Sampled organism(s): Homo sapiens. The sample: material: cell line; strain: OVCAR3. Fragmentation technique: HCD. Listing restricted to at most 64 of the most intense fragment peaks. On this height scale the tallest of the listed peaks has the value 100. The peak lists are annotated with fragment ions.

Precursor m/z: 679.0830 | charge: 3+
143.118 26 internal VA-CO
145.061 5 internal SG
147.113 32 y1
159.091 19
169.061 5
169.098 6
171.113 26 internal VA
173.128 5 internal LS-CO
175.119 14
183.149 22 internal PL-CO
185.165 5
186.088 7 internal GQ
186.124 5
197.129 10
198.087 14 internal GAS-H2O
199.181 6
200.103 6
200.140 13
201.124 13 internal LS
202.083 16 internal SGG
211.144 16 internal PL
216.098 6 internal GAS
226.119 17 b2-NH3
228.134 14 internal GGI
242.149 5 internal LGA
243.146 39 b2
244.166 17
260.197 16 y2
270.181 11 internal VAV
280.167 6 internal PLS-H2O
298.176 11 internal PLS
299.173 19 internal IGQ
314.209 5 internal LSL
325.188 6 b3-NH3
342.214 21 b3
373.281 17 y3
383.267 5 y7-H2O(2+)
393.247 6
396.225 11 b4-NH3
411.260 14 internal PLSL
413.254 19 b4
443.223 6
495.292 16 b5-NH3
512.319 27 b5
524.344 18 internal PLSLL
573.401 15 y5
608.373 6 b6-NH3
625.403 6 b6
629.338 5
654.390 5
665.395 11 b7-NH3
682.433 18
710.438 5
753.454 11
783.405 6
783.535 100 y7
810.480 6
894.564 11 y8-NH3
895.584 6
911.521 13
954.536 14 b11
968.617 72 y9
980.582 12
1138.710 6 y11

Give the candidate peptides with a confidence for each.
(carb)-AKVAVLGASGGIGQPLSLLLK
Probability correct: 0.99
Runners-up: n/a